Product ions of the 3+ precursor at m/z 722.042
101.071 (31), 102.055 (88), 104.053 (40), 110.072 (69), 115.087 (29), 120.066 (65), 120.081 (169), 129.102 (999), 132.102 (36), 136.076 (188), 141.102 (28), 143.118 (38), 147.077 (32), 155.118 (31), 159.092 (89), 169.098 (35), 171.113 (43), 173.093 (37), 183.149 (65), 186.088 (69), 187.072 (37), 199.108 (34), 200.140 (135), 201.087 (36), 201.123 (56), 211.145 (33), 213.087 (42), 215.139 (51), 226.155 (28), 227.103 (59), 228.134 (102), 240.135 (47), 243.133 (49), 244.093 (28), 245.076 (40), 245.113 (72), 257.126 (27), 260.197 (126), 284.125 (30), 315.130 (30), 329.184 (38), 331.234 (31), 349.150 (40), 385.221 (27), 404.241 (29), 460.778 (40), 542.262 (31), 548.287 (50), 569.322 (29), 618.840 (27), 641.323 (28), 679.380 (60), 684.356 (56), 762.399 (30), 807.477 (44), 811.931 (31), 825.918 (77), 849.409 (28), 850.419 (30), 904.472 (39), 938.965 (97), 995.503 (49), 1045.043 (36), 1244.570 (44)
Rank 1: GGLENAVKNMDDIKNAYAKL
Match confidence: 99%
Next best: none
Cleavages seen: 11 of 19
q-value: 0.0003
Peak identities:
- imm Y, 136.076
- a3, 200.140
- y2, 260.197
- b3, 228.134
- imm E, 102.055
- y6, 679.380
- b12, 1244.570
- y7, 807.477
- int(NAY), 349.150
- imm M, 104.053
- y8²⁺, 460.778
- y16²⁺, 904.472
- y1, 132.102
- y19-H2O²⁺, 1045.043
- y3, 331.234
- y14²⁺, 811.931
- b6, 542.262
- y13²⁺, 762.399
- int(ENA), 315.130
- y7²⁺, 404.241
- b7, 641.323
- b8²⁺, 385.221

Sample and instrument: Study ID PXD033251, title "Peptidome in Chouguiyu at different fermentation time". Sample species: Siniperca chuatsi. Sample conditions: material: fermented fish (Chouguiyu); treatment: spontaneous fermentation; time: 8 days fermentation; extract: peptide extract (0.01 M HCl, ethanol deproteinised). No enzymatic digestion preceded the measurement of these peptides. Instrument: Q Exactive HF (fragmentation by HCD).